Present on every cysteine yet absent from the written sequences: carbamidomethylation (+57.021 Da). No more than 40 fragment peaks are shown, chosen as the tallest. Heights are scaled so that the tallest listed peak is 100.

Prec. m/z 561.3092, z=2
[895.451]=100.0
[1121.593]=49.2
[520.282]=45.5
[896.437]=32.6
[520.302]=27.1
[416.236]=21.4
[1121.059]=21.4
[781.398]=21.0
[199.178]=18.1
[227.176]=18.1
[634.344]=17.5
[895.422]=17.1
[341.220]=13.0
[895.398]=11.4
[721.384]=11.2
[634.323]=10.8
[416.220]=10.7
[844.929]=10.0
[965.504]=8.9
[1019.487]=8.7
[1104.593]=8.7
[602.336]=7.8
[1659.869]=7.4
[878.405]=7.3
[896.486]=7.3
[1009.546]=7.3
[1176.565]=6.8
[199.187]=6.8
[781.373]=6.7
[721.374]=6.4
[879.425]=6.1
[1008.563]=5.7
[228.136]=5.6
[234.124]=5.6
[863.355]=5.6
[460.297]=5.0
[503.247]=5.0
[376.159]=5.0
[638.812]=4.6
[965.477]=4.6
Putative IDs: {"LLNFNPFTR": "near certain, 99%"}
Calculated mass: 1120.6029 Da; Precursor error: +0.8 ppm; Matched intensity: 41%; Cleavages seen: 4 of 8; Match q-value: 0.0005; Taxon: Fasciola hepatica; Precursor neutral mass: 1120.604 Da; Residues whose order the peaks leave open: P6-R9
Ion assignments: 520.282 (y4) | 634.323 (y5) | 781.398 (y6) | 895.451 (y7) | 227.176 (b2) | 341.220 (b3) | 602.336 (b5) | 878.405 (y7-NH3) | 199.178 (a2) | 228.136 (internal LN)

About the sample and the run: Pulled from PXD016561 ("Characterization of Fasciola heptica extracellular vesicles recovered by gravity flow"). Sampled organism(s): Fasciola hepatica. Conditions of this sample: material: extracellular vesicles from excretory-secretory products; time: adult stage, 5 h culture; extract: gravity flow dialysis isolation. Enzyme used for proteolysis: trypsin.